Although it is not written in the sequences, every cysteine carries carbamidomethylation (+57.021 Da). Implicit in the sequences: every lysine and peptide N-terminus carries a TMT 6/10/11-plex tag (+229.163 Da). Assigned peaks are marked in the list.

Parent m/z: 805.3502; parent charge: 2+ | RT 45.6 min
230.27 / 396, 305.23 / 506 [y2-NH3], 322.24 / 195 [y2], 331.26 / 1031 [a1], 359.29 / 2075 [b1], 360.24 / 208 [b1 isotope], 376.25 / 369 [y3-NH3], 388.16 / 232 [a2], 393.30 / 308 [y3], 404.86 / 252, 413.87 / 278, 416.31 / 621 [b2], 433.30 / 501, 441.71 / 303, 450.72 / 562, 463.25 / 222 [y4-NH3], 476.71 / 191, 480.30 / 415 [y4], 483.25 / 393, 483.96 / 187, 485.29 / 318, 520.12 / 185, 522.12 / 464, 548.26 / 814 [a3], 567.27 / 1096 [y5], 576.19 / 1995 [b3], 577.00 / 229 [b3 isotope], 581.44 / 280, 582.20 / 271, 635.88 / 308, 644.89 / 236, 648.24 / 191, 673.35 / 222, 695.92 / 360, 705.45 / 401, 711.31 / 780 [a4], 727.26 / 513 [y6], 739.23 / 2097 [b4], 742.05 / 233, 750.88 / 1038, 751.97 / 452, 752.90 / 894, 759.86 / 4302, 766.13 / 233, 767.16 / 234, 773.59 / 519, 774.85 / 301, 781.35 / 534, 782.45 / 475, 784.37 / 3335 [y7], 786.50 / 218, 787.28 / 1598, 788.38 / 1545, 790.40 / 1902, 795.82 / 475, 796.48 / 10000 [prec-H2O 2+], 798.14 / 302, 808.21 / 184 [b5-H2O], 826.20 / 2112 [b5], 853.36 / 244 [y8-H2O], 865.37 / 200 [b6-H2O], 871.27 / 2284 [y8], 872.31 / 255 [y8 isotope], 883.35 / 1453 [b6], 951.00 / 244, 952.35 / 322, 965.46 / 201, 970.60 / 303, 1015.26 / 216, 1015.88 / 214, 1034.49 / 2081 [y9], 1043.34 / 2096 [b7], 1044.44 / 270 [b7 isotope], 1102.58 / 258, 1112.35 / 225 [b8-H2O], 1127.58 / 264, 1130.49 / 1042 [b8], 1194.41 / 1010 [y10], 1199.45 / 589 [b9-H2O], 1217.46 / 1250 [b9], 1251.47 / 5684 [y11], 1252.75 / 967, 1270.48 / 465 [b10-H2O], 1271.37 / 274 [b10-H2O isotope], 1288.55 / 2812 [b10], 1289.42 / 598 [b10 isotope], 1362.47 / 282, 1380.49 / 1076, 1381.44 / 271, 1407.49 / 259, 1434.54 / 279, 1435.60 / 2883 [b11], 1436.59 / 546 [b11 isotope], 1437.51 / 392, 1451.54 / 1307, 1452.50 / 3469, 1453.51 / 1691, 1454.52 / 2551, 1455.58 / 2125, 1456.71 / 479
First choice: EGCYSGCSSAFR (99%)
Elemental formula: C63[13C]4H101N18[15N]O23S2 | Calculated monoisotopic mass: 1608.6864 Da | Matched intensity: 59% | Precursor neutral mass: 1608.686 Da

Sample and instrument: The sample was obtained from Mus musculus. Enzyme: trypsin. Fragment ions were generated by CID. MS2 resolution: low (0.5 m/z tolerance).